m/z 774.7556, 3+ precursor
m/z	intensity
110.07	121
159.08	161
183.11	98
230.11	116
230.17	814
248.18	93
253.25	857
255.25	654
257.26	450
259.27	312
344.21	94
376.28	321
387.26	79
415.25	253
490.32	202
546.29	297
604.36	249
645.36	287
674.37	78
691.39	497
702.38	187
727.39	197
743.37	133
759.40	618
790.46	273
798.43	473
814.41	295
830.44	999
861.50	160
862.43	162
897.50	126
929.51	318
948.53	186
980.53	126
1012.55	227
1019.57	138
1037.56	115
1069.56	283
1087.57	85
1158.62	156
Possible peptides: unidentified
Neutral mass: 2321.245 Da

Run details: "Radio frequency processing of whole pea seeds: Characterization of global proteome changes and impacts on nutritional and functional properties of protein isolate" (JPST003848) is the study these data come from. The biological material was derived from Lathyrus oleraceus subsp. oleraceus. The sample: material: seed protein isolate. The proteins were cleaved with trypsin. Instrument for these spectra: Q Exactive.